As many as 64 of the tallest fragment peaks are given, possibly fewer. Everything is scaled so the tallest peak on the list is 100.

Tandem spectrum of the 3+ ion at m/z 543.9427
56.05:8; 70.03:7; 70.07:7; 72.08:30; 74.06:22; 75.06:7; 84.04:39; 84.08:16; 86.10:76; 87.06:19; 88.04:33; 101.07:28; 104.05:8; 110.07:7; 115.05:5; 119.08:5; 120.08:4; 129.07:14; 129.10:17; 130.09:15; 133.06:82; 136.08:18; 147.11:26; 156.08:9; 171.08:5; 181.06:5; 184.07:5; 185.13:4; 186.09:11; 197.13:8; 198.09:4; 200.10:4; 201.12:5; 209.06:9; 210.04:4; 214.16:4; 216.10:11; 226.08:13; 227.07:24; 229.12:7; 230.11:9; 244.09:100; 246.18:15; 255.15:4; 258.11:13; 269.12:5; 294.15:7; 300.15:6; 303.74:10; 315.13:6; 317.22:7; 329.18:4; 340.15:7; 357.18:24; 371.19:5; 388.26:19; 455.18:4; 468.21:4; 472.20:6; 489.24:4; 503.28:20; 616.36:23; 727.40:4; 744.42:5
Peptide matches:
1. DQIDQANTQIDAAVK, 99%
Modified residues: none | Chemical formula: C67H112N20O27 | Calculated monoisotopic mass: 1628.8006 Da | Mass error: +3.5 ppm | Intensity explained: 72% | Source protein: Exopolysaccharide export protein/domain GumC/Wzc1 (GumC) (R53137_KAKDMLNK_00104, A0ABN9YNG7) | Residues: 2809-2823 | Protein's organism: Fructobacillus tropaeoli | Order not fixed by the main ion series: D1-Q2, Q5-T8
Fragment ions: {"244.09": "b2", "86.10": "imm(L/I)", "84.04": "imm(Q-NH3)", "88.04": "a1", "72.08": "imm(V)", "101.07": "imm(Q)", "147.11": "y1", "357.18": "b3", "227.07": "b2-NH3", "616.36": "y6", "74.06": "y1^2+", "503.28": "y5", "87.06": "imm(N)", "388.26": "y4", "129.10": "y1-H2O", "84.08": "imm(K-NH3)", "246.18": "y2", "130.09": "y1-NH3", "258.11": "internal-DAA", "226.08": "b2-H2O", "186.09": "internal-AN", "216.10": "a2", "230.11": "internal-TQ", "229.12": "internal-ID", "340.15": "b3-NH3", "317.22": "y3", "315.13": "internal-DQA", "300.15": "internal-IDA", "472.20": "b4", "371.19": "internal-IDAA", "744.42": "y7", "201.12": "internal-ID-CO", "200.10": "internal-QA", "329.18": "a3", "727.40": "y7-NH3", "455.18": "b4-NH3"}

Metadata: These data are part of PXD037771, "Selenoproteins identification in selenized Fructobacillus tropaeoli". Sample origin: Fructobacillus tropaeoli. Sample details: strain: CRL 2034; material: cell-free extract; medium: MRSf; time: 24 h growth; extract: size-exclusion chromatography selenium peak fraction, trypsin digest. The proteins were cleaved with trypsin. Acquired on Q Exactive HF with HCD.